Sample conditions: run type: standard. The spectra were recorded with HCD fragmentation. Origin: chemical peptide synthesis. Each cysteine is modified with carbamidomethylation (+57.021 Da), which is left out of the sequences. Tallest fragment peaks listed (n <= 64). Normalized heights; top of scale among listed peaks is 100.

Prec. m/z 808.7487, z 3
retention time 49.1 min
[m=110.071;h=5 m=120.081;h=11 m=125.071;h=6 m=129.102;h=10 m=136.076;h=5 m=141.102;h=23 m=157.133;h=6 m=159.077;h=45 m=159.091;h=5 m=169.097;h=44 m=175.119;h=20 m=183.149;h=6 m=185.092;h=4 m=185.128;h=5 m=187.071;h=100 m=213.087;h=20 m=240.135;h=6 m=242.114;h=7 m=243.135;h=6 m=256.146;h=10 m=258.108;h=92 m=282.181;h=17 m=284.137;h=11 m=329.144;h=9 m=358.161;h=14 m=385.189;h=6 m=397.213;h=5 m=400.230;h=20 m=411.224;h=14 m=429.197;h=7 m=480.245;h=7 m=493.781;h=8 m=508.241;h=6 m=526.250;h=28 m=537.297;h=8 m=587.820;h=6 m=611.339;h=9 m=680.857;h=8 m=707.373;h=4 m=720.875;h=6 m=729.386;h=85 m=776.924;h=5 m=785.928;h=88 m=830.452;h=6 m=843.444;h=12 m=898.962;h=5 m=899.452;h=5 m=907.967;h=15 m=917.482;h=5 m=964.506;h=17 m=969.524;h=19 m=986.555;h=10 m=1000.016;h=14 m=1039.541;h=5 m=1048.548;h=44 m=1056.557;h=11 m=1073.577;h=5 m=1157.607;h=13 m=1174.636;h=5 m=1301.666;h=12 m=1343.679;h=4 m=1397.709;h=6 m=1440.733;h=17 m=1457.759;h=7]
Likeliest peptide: DAAAPALEDLPWTSPGYLRPQR, 0.99
Modified residues: none | Formula: C109H166N30O33 | Monoisotopic mass: 2423.2234 Da | Precursor error: +0.4 ppm | Intensity explained: 89% | Cleavages seen: 15 of 21 | Stretches of unproven order: D1-A2, P15-R19, P20-Q21
Annotation: imm. Y = 136.076; int(AP-28) = 141.102; int(AL-28) = 157.133; a2 = 159.077; imm. W = 159.091; int(AP) = 169.097; y1 = 175.119; int(SP) = 185.092; int(AL) = 185.128; b2 = 187.071; int(AAP) = 240.135; int(SPG) = 242.114; int(LE) = 243.135; int(PW-28) = 256.146; b3 = 258.108; int(PAL) = 282.181; int(PW) = 284.137; b4 = 329.144; int(LED) = 358.161; int(PWT) = 385.189; y3 = 400.230; int(PALE) = 411.224; int(ALED) = 429.197; y8^2+ = 493.781; int(PALED) = 526.250; y9^2+ = 537.297; y10^2+ = 587.820; y11^2+ = 680.857; y12-17^2+ = 720.875; y12^2+ = 729.386; y13-18^2+ = 776.924; y13^2+ = 785.928; y14^2+ = 843.444; y15-18^2+ = 898.962; y15-17^2+ = 899.452; y15^2+ = 907.967; y16^2+ = 964.506; y8-17 = 969.524; y8 = 986.555; y17^2+ = 1000.016; y18-18^2+ = 1039.541; y18^2+ = 1048.548; y9-17 = 1056.557; y9 = 1073.577; y10-17 = 1157.607; y10 = 1174.636; y11-17 = 1343.679; y12-17 = 1440.733; y12 = 1457.759